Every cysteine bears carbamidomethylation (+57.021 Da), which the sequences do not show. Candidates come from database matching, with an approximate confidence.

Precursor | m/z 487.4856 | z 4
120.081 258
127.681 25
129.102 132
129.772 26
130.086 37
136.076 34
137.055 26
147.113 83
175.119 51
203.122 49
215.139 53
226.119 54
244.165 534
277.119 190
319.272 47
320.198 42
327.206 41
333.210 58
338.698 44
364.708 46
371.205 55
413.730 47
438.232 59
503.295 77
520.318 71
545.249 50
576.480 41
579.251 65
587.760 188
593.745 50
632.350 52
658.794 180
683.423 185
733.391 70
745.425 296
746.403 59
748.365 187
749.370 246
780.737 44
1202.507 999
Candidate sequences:
1) RVDDDEDRSNPQYIPK	0.90
Calculated mass: 1945.9130 Da
Bonds covered: 5 of 15
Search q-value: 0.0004
Observed mass: 1945.913 Da
What each peak is:
120.081: b_2-NH3^2
129.102: y_1-H2O
130.086: y_1-NH3
136.076: Y immonium
147.113: y_1
226.119: internal PQ
244.165: y_2
364.708: y_6-NH3^2
371.205: b_3
503.295: y_4-NH3
520.318: y_4
745.425: y_6
1202.507: b_10

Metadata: Species in the dataset: Spodoptera frugiperda and Trichoplusia ni. Sample details: strain: High Five; material: cells; extract: tryptic peptides, high pH reversed-phase prefractionated; method: MaxQuant Andromeda peak list, HCD FTMS. Proteins were proteolysed with trypsin. Peaks come from MaxQuant's processed lists, in which most multiply charged fragments are given as 1+.